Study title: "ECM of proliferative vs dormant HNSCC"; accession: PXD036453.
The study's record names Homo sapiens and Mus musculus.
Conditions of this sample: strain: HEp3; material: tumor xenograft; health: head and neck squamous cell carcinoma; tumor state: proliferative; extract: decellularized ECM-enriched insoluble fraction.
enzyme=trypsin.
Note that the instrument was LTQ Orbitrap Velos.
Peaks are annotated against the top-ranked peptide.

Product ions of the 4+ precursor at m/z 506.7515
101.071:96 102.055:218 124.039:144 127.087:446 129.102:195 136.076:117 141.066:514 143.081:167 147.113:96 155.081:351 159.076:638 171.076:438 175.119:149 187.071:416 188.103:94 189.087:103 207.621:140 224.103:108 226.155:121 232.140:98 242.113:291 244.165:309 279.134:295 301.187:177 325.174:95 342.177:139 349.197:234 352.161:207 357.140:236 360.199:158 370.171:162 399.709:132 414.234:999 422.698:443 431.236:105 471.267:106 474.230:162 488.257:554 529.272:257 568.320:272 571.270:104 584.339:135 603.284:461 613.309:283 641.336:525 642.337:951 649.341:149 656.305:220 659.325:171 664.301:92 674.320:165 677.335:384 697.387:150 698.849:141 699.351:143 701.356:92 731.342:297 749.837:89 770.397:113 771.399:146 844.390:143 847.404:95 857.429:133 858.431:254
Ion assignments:
* 147.113 = y1 +K
* 244.165 = y2 +P
* 301.187 = y3 +G
* 414.234 = y4 +P[Oxidation]
* 207.621 = y4^2+
* 584.339 = y6 +GI
* 697.387 = y7 +P[Oxidation]
* 349.197 = y7^2+
* 613.309 = y19^3+
* 187.071 = b2 +GE
* 357.140 = b4 +P[Oxidation]G
* 664.301 = b14^2+
* 129.102 = y1-H2O
* 226.155 = y2-H2O
* 159.076 = a2
* 242.113 = P[Oxidation]GA internal
* 102.055 = E immonium
Proposed sequence: GEP[Oxidation]GARGERGEAGSP[Oxidation]GIP[Oxidation]GPK
Posterior probability: 0.30
Could also be: nothing close
Measured neutral mass: 2022.977 Da